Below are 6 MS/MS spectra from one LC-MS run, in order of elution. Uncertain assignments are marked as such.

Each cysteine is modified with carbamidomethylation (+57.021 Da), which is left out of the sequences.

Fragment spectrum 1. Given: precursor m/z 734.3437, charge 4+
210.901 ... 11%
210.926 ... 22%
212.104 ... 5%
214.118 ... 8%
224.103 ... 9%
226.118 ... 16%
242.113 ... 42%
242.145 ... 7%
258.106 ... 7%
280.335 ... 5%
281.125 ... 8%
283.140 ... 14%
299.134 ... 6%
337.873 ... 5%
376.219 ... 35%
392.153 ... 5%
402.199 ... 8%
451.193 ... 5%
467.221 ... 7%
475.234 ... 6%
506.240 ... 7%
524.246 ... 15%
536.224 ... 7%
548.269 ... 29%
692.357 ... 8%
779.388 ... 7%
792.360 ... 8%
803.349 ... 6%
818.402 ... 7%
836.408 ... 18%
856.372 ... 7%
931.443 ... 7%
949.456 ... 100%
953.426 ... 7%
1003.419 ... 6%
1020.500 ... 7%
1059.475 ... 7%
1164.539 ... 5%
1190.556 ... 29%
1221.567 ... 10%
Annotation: none
Shortlist: no confident match

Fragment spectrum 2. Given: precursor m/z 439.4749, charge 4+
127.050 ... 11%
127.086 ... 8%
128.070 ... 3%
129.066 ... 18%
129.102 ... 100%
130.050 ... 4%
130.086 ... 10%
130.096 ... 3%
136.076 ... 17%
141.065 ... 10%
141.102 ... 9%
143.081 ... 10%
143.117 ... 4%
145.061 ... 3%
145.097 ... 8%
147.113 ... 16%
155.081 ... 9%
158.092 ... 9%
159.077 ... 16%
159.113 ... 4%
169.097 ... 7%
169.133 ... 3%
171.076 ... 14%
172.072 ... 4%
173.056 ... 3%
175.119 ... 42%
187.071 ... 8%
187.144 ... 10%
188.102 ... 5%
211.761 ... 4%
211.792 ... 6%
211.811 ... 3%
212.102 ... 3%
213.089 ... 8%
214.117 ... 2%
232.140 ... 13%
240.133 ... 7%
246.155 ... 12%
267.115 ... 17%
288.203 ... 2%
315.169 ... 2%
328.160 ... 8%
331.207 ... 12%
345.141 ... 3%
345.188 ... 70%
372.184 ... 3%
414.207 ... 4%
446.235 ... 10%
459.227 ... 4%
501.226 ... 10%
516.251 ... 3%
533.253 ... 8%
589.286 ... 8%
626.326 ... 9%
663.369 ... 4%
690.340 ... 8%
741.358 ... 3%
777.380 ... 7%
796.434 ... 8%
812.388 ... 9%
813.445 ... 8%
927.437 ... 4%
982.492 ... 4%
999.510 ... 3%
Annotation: [(175.119, "y1"), (232.140, "y2"), (345.188, "y3"), (459.227, "y4"), (516.251, "y5"), (187.071, "b2"), (315.169, "b3"), (372.184, "b4"), (501.226, "b5"), (158.092, "y1-NH3"), (328.160, "y3-NH3"), (741.358, "y7-NH3"), (159.077, "a2"), (626.326, "int P(+15.99)GLRGE")]
Shortlist:
1. GEKGEP(+15.99)GLRGEIGNP(+15.99)GR (0.70)

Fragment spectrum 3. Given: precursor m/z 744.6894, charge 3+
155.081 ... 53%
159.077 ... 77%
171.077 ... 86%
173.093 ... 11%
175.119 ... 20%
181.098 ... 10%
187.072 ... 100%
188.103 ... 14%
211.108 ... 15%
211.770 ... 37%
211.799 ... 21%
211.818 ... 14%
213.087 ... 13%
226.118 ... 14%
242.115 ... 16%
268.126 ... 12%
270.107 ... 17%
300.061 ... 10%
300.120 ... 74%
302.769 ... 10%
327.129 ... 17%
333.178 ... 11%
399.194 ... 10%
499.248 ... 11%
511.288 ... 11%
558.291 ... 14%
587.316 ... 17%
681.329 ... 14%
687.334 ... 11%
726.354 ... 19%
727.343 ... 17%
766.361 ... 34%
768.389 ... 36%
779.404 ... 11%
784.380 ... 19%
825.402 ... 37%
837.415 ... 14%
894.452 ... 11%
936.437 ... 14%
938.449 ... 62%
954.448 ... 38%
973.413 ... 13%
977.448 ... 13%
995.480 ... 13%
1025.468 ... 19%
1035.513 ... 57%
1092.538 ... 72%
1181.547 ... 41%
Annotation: [(333.178, "y3"), (558.291, "y6"), (768.389, "y8"), (825.402, "y9"), (938.449, "y10"), (187.072, "b2"), (726.354, "b8"), (1025.468, "b11"), (1181.547, "b13"), (270.107, "b3-H2O"), (327.129, "b4-H2O"), (159.077, "a2"), (226.118, "int GPA"), (300.120, "int P(+15.99)GE")]
Shortlist:
1. GETGPAGRP(+15.99)GEVGP(+15.99)P(+15.99)GPP(+15.99)GPAGEK (0.25)
2. GETGPAGRP(+15.99)GEVGPP(+15.99)GPP(+15.99)GP(+15.99)AGEK (0.10)

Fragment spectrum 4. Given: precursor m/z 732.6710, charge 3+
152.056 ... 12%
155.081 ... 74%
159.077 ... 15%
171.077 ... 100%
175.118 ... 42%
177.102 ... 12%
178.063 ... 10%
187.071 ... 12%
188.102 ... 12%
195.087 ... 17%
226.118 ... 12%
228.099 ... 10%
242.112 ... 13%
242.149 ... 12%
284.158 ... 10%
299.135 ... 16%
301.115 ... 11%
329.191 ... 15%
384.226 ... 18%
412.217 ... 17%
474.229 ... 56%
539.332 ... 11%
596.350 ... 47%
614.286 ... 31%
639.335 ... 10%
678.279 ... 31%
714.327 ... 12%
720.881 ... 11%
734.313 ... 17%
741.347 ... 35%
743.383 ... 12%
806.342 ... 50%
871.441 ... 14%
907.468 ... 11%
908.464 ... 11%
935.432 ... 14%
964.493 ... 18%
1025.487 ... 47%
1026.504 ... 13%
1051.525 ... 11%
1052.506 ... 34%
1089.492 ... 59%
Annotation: [(175.118, "y1"), (474.229, "y4"), (678.279, "y6"), (806.342, "y7"), (1089.492, "y10"), (614.286, "y6-CH4SO"), (242.112, "int AGP(+15.99)"), (284.158, "int P(+15.99)GL"), (412.217, "int P(+15.99)GLQ")]
Shortlist:
1. GAAGP(+15.99)P(+15.99)GPP(+15.99)GAAGTP(+15.99)GLQGM(+15.99)P(+15.99)GER (0.20)
2. GAAGPP(+15.99)GP(+15.99)P(+15.99)GAAGTP(+15.99)GLQGM(+15.99)P(+15.99)GER (0.20)

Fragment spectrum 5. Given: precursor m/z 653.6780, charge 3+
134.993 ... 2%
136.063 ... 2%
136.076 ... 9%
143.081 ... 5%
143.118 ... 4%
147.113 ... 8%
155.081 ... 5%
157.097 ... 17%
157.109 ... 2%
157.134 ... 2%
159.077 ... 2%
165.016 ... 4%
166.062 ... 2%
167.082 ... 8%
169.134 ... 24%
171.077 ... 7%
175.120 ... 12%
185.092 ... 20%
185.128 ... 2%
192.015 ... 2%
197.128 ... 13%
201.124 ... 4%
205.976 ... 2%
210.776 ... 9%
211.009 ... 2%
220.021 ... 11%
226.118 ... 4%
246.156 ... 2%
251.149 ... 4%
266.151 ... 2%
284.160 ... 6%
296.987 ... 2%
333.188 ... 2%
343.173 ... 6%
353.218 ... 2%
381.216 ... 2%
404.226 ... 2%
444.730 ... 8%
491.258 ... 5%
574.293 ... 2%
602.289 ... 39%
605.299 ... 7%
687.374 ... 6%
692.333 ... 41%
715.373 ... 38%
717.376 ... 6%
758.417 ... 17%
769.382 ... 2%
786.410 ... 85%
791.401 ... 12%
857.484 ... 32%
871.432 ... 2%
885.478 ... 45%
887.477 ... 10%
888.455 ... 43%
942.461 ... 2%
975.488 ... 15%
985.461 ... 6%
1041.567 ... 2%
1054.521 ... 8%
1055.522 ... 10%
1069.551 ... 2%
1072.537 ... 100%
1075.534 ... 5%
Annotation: [(175.120, "y1"), (246.156, "y2"), (333.188, "y3"), (404.226, "y4"), (491.258, "y5"), (605.299, "y6"), (692.333, "y7"), (791.401, "y8"), (888.455, "y9"), (444.730, "y9++"), (975.488, "y10"), (1072.537, "y11"), (343.173, "b3"), (602.289, "b6"), (715.373, "b7"), (786.410, "b8"), (885.478, "b9"), (157.109, "y1-H2O"), (871.432, "y9-NH3"), (1054.521, "y11-H2O"), (769.382, "b8-NH3"), (574.293, "a6"), (687.374, "a7"), (758.417, "a8"), (857.484, "a9"), (157.097, "int PS-CO"), (157.134, "int AL-CO"), (159.077, "int SA"), (167.082, "int PS-H2O"), (169.134, "int VP-CO"), (185.092, "int PS"), (185.128, "int AL"), (197.128, "int VP"), (266.151, "int VPS-H2O"), (284.160, "int VPS"), (381.216, "int VPSP"), (1055.522, "y11-H2O 13C")]
Shortlist:
1. RAN(+0.98)TSALAVPSPVSNSASAR isolated at M+2 (0.90)

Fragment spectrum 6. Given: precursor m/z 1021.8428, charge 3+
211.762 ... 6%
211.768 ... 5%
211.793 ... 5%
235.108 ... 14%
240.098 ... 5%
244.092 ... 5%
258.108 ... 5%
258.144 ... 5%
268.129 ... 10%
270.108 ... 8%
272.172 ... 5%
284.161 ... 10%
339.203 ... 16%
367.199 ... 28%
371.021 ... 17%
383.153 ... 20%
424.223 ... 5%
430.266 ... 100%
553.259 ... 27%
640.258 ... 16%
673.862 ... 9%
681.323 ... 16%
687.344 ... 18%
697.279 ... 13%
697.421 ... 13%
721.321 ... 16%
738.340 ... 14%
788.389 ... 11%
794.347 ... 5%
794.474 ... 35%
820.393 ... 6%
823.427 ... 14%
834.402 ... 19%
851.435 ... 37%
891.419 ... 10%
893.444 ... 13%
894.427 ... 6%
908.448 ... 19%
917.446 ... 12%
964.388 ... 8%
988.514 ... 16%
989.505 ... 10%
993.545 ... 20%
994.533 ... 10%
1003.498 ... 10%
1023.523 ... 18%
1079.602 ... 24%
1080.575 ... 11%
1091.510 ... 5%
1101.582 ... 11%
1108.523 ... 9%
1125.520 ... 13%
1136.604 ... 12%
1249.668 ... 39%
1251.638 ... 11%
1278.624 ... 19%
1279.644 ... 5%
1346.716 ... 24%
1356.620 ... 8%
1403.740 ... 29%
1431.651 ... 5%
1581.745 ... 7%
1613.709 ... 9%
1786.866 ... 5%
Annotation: [(430.266, "y4"), (697.421, "y7"), (794.474, "y8"), (1079.602, "y11"), (1136.604, "y12"), (1249.668, "y13"), (1346.716, "y14"), (673.862, "y14++"), (1403.740, "y15"), (893.444, "y19++"), (284.161, "b3"), (851.435, "b9"), (908.448, "b10"), (1278.624, "b14"), (834.402, "b9-NH3"), (891.419, "b10-NH3"), (1431.651, "b16-NH3"), (823.427, "a9"), (240.098, "int EQ-H2O"), (258.108, "int EQ"), (268.129, "int P(+15.99)GP"), (270.108, "int GPD"), (367.199, "int P(+15.99)GPV"), (553.259, "int P(+15.99)GPVGE")]
Shortlist:
1. GIP(+15.99)GPVGEQGLP(+15.99)GSP(+15.99)GPDGPP(+15.99)GPMGPPGLP(+15.99)GLK (0.35)

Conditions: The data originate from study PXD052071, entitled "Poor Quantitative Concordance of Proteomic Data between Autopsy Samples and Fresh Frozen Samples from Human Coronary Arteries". The sample analysed here came from Homo sapiens. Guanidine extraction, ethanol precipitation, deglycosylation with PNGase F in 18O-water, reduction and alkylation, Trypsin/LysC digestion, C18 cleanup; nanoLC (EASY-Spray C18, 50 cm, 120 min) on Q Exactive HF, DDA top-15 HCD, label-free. Sample details: material: left anterior descending coronary artery, distal segment. The peptides come from proteins digested with trypsin. Recorded with HCD fragmentation (instrument: Q Exactive HF).